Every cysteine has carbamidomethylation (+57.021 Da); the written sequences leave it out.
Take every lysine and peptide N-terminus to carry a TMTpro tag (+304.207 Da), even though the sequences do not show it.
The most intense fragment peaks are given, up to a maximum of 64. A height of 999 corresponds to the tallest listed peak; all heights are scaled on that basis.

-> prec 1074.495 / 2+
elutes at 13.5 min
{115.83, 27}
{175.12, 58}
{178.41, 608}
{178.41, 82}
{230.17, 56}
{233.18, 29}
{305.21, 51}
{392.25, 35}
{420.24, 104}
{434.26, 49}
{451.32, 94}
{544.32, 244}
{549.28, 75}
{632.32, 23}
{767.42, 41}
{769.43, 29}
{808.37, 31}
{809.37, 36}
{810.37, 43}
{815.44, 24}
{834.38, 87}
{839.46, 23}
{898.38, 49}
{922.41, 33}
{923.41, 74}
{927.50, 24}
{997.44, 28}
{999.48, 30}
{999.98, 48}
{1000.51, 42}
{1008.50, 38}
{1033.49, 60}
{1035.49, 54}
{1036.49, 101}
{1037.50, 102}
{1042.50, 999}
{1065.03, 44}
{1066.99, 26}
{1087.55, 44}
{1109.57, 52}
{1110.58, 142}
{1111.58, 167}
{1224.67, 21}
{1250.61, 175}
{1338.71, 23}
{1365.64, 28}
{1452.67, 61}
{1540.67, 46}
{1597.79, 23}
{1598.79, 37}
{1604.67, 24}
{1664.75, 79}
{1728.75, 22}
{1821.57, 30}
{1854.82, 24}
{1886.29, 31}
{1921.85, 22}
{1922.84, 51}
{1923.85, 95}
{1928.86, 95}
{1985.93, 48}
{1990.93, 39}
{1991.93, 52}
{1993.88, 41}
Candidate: DM[Oxidation]ESDYSGQGVDQLQR
Reliability: near certain
Lower-ranked matches: nothing close
PTMs: oxidation on M2
Molecular formula: C81[13C]7H139N23[15N]2O35S
Calculated monoisotopic mass: 2146.9762 Da
Cleavages seen: 9 of 15
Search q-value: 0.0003
Species: Homo sapiens
Observed mass: 2146.975 Da
Residues the ladder does not order: M2-E3, G8-Q9, G10-D12, Q13-Q15
Explained peaks: y1 = 175.12 | tag ion = 305.21 | a1 = 392.25 | b1 = 420.24 | y4 = 544.32 | b3-CH4SO = 632.32 | y7 = 815.44 | b5-CH4SO = 834.38 | b5 = 898.38 | b6-CH4SO = 997.44 | y9 = 1000.51 | precursor-CH4SO 2+ = 1042.50 | y10 = 1087.55 | y11 = 1250.61 | y12 = 1365.64 | y13 = 1452.67 | b12-CH4SO = 1540.67 | b12 = 1604.67 | y15-CH4SO = 1664.75 | y15 = 1728.75

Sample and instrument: The material is from Homo sapiens. Digestion: trypsin. Data were collected with HCD fragmentation on Orbitrap Fusion Lumos.